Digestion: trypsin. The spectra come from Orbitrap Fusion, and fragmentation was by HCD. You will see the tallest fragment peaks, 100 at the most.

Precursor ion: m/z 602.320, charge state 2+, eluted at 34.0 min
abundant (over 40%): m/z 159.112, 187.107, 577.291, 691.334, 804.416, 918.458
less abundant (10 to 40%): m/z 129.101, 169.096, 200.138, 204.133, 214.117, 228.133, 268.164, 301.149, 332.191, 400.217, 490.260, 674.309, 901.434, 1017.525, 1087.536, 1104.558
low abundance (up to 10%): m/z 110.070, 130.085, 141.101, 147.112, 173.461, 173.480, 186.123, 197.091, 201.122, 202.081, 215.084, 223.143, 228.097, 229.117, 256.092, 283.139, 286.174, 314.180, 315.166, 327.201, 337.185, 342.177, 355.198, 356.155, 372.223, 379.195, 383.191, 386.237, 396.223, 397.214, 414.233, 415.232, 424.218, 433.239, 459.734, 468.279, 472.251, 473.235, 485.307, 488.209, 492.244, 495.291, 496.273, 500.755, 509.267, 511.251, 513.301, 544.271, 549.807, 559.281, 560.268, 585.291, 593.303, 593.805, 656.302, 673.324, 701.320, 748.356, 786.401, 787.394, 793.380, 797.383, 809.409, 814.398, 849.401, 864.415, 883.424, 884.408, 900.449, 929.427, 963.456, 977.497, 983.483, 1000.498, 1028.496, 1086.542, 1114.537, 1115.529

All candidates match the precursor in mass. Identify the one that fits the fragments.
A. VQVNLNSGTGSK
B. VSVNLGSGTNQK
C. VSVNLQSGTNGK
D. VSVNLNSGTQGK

D, peptide VSVNLNSGTQGK. Looking at matched b and y ions, we get 4 for A, 13 for B, 14 for C and 18 for D.

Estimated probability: 0.99
Fragment matches:
  918.458 y9
  691.334 y7
  804.416 y8
  187.107 b2
  159.112 a2
  577.291 y6
  268.164 b3-H2O
  1017.525 y10
  1104.558 y11
  214.117 internal VN
  204.133 y2
  490.260 y5
  301.149 internal SVN
  901.434 y9-NH3
  674.309 y7-NH3
  332.191 y3
  200.138 internal NL-CO
  129.101 y1-H2O
  169.096 b2-H2O
  228.133 internal NL
  400.217 b4
  1087.536 y11-NH3
  433.239 y4
  1000.498 b10
  315.166 y3-NH3
  414.233 internal SVNL
  147.112 y1
  327.201 internal VNL
  186.123 y2-H2O
  673.324 y7-H2O
  314.180 y3-H2O
  787.394 y8-NH3
  559.281 y6-H2O
  513.301 b5
  900.449 y9-H2O
  383.191 b4-NH3
  500.755 y10-NH3^2+
  544.271 y11-NH3^2+
  485.307 a5
  1086.542 y11-H2O
  509.267 y10^2+
  593.805 prec-NH3^2+
  283.139 internal SVN-H2O
  496.273 b5-NH3
  130.085 y1-NH3
  372.223 a4
  560.268 y6-NH3
  786.401 y8-H2O
  472.251 y5-H2O
  459.734 y9^2+
  202.081 internal NS
  342.177 internal NLN
  415.232 y4-H2O
  495.291 b5-H2O
  286.174 b3
  473.235 y5-NH3
  983.483 b10-NH3